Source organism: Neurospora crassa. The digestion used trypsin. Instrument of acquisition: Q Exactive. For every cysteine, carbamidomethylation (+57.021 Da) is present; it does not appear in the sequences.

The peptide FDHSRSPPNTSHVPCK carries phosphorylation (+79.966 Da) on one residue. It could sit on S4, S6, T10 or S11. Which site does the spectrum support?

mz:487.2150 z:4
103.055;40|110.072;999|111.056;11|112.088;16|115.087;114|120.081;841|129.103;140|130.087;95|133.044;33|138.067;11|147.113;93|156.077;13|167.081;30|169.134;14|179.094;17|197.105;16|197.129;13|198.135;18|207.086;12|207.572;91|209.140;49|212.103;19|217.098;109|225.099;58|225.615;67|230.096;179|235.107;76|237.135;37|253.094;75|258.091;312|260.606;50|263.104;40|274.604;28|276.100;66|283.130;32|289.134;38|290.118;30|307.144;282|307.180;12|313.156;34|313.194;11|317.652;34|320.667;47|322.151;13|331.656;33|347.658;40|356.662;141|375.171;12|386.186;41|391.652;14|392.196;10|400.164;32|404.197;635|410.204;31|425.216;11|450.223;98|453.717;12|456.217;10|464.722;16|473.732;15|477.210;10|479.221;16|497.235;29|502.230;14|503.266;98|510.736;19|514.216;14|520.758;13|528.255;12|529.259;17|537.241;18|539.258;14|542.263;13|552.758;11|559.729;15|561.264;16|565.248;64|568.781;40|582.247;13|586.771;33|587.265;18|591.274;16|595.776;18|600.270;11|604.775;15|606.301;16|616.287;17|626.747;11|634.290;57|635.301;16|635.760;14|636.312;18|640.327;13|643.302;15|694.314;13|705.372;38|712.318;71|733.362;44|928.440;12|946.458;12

Localization to S6 is in line with b_5^2+ at 322.151 and b_5 at 643.302; localization to S4 is not. With the modification on S6 there is a fit to b_9^2+ at 559.729 and y_10^2+ at 568.781; with it on T10 there is not. Fits S6, not S11: b_9^2+ at 559.729 and y_10^2+ at 568.781. The site is S6: FDHSRS(+79.97)PPNTSHVPCK.

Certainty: 95%
Peak labels: [(110.07, "imm(H)"), (112.09, "imm(R-NH3)"), (120.08, "imm(F)"), (129.10, "y_1-H2O"), (130.09, "y_1-NH3"), (133.04, "imm(C(cam))"), (147.11, "y_1"), (169.13, "VP-CO internal"), (197.11, "HS-CO internal"), (197.13, "VP internal"), (209.14, "HV-CO internal"), (212.10, "PN internal"), (225.10, "HS internal"), (230.10, "PC-CO internal"), (235.11, "a_2"), (237.14, "HV internal"), (253.09, "DH internal"), (258.09, "PC internal"), (263.10, "b_2"), (289.13, "y_2-H2O"), (290.12, "y_2-NH3"), (307.14, "y_2"), (320.67, "y_5^2+"), (322.15, "b_5^2+"), (356.66, "b_6-H3PO4^2+"), (386.19, "y_3-H2O"), (400.16, "b_3"), (404.20, "y_3"), (410.20, "PPNT internal"), (425.22, "TSHV internal"), (453.72, "b_8-H3PO4^2+"), (497.24, "PPNTS internal"), (503.27, "y_4"), (510.74, "b_9-H3PO4^2+"), (537.24, "PNTSH internal"), (559.73, "b_9^2+"), (561.26, "b_10-H3PO4^2+"), (568.78, "y_10^2+"), (600.27, "y_15^3+"), (604.78, "b_11-H3PO4^2+"), (636.31, "PNTSHV internal"), (640.33, "y_5"), (643.30, "b_5"), (712.32, "b_6-H3PO4")]